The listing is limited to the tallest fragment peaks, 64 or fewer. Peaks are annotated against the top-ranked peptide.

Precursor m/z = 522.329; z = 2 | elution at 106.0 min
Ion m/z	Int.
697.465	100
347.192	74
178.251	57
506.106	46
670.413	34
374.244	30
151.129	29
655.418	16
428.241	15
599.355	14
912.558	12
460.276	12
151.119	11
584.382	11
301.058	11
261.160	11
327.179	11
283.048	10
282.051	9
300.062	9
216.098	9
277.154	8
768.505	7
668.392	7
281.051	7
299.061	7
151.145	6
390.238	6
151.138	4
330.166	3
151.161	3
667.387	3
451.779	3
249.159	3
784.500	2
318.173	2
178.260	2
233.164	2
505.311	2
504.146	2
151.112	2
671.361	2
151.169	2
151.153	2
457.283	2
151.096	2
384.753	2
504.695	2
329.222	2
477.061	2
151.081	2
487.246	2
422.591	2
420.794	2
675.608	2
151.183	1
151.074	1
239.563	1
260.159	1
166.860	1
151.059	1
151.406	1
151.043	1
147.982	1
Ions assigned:
260.16: y2 +QI
347.19: y3 +S
460.28: y4 +L
670.41: y6 +PI
261.16: b2 +FL
374.24: b3 +L
584.38: b5 +PI
697.47: b6 +L
784.50: b7 +S
912.56: b8 +Q
330.17: y3-NH3
233.16: a2
216.10: internal SQ
Proposed sequence: FLLPILSQI 99%
PTMs: none
Chemical formula: C52H86N10O12
Calculated mass: 1042.6427 Da
Bond coverage: 6 of 8
Observed mass: 1042.643 Da
Residues whose order the peaks leave open: F1-L2, P4-I5

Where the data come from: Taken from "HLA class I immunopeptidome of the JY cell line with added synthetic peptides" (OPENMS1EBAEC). Sample: Homo sapiens. The sample: strain: JY cell line. Protease: none. The data were collected using CID fragmentation.